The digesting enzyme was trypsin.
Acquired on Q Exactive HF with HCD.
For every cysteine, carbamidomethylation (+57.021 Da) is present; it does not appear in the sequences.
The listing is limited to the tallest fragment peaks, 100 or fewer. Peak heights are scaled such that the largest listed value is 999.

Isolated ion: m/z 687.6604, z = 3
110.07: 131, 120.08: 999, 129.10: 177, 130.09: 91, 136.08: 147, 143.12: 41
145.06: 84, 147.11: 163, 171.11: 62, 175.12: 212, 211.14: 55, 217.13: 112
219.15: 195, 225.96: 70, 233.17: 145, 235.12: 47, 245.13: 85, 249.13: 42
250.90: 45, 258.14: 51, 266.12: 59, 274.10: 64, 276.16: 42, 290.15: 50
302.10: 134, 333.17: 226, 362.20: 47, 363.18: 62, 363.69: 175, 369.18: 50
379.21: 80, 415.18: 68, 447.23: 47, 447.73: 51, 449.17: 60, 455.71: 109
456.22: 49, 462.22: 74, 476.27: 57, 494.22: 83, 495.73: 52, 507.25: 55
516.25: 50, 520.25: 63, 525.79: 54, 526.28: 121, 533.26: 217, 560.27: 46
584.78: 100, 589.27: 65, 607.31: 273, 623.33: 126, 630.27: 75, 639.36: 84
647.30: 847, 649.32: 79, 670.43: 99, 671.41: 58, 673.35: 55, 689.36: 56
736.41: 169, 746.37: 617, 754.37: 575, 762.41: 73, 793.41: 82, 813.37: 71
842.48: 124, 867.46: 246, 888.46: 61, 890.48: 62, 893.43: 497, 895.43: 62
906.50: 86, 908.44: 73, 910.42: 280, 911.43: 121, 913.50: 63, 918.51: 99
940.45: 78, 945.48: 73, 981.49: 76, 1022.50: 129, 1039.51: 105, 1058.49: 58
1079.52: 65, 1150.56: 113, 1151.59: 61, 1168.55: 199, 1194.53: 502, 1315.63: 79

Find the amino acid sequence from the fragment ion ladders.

With m/z 687.6604 and charge 3+, the precursor has a neutral mass of 2059.959 Da.

y series read C-terminus first; origin at water plus a proton (19.018):
y1 147.11: +128.09 = K
y2 276.16: +129.05 = E
y3 333.17: +57.01 = G
y4 462.22: +129.05 = E
y5 533.26: +71.04 = A
y6 647.30: +114.04 = N
y7 746.37: +99.07 = V
y8 893.43: +147.06 = F
y 1194.53: +301.10 = a gap that could be D + W
Spacing between the final y ion and MH+: 866.44 = residues left unassigned

b series, read from the N-terminus, starting from a proton (1.007):
b 494.22: +493.21 = residues left unassigned
b 607.31: +113.09 = L/I
b 754.37: +147.06 = F
b 867.46: +113.09 = L/I
b 1039.51: +172.05 = a gap that could be D + G
b 1168.55: +129.04 = E
b 1315.63: +147.08 = F

These singly charged ions give only part of the sequence: [493.21]LFL[172.05]EFVNAEGEK. L is written for L/I.

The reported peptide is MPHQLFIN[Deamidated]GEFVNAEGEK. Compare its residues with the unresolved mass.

493.21 Da is MPHQ, whose residues add up to 493.211.
172.05 Da is N[Deamidated]G, whose residues add up to 172.048.
Total: 2059.967 Da calculated, 2059.959 Da from the precursor.

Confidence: probable
Ions assigned: 110.07 -> immonium H | 120.08 -> immonium F | 129.10 -> y1-18 | 130.09 -> y1-17 | 147.11 -> y1 | 258.14 -> y2-18 | 266.12 -> internal HQ | 276.16 -> y2 | 302.10 -> internal N[Deamidated]GE | 333.17 -> y3 | 363.18 -> internal PHQ | 369.18 -> b6-17^2+ | 415.18 -> internal IN[Deamidated]GE | 447.23 -> y8^2+ | 447.73 -> y8^2+ 13C | 449.17 -> internal N[Deamidated]GEF | 462.22 -> y4 | 476.27 -> internal PHQL | 494.22 -> b4 | 520.25 -> b9^2+ | 526.28 -> internal HQLF | 533.26 -> y5 | 584.78 -> b10^2+ | 607.31 -> b5 | 623.33 -> internal PHQLF | 630.27 -> y6-17 | 647.30 -> y6 | 746.37 -> y7 | 754.37 -> b6 | 867.46 -> b7 | 893.43 -> y8 | 908.44 -> y16-17^2+ | 1022.50 -> y9 | 1039.51 -> b9 | 1079.52 -> y10 | 1168.55 -> b10 | 1194.53 -> y11 | 1315.63 -> b11